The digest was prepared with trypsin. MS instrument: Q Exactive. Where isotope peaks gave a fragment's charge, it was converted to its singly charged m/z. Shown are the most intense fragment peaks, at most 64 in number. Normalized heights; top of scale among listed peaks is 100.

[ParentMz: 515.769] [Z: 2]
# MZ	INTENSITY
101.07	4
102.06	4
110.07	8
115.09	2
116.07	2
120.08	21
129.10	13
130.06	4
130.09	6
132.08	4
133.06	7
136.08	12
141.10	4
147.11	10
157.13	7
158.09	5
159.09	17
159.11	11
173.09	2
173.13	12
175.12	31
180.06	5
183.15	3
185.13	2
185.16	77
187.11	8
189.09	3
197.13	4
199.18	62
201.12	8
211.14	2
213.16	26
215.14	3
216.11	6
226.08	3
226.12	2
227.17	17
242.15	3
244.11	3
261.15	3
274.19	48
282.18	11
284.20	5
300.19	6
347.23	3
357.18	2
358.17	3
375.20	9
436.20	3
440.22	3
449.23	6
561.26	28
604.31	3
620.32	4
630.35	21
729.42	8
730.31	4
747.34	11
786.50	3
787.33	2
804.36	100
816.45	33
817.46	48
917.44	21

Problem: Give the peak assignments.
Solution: y1+ +R 175.12; y3+ +AE 375.20; y5+ +GE 561.26; y6+ +W 747.34; y7+ +G 804.36; y8+ +L 917.44; b2+ +IL 227.17; b3+ +G 284.20; y1-NH3+ 158.09; y3-NH3+ 358.17; y4-NH3++ 244.11; y6-NH3+ 730.31; y7-NH3+ 787.33; a2+ 199.18; imm. E 102.06; imm. W 159.09

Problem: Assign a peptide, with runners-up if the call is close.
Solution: ILGWGEAER
Confidence: near certain, 99%

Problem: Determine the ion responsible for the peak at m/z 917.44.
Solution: The signal at m/z 917.44 is annotated y8+: the last 8 residues (LGWGEAER), charge 1+.

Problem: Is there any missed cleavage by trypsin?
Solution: No, none.

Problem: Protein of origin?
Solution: Acetyl-CoA acetyltransferase (DASC09_027430, A0AAV5QKM4, Saccharomycopsis crataegensis), residues 279 to 287.

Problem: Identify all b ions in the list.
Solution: b2 and b3.